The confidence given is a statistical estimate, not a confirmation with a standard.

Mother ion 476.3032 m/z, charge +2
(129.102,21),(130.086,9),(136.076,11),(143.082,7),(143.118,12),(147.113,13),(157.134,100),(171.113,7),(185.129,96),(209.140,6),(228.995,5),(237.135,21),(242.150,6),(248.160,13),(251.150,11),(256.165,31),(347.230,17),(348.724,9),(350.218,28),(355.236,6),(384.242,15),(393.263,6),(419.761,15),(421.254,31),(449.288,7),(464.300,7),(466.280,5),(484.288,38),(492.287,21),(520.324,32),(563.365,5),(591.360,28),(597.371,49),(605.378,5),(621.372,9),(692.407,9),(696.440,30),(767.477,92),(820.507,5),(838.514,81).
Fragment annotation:
147.113,y1 +K
248.160,y2 +T
347.230,y3 +V
484.288,y4 +H
597.371,y5 +L
696.440,y6 +V
348.724,y6++
767.477,y7 +A
384.242,y7++
838.514,y8 +A
419.761,y8++
185.129,b2 +IA
256.165,b3 +A
355.236,b4 +V
605.378,b6 +LH
129.102,y1-H2O
130.086,y1-NH3
466.280,y4-H2O
820.507,y8-H2O
157.134,a2
143.082,int AA
143.118,int AV-CO
171.113,int AV
209.140,int HV-CO
237.135,int HV
242.150,int AAV
251.150,int LH
350.218,int VLH
421.254,int AVLH
449.288,int VLHV
ID: IAAVLHVTK (prob. 0.99)
Mass error: +0.6 ppm
Explained intensity: 86%
Backbone bonds with an ion: 8 of 8
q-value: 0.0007
Neutral mass: 950.592 Da
Residues whose order the peaks leave open: none

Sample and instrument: Experimental condition: organism: Metallosphaera javensis and Candidatus Micrarchaeota ARM-1; material: whole cells; treatment: co-culture with symbiont ARM-1. Proteolysis: trypsin. Run on Orbitrap Exploris 480, fragmented with HCD.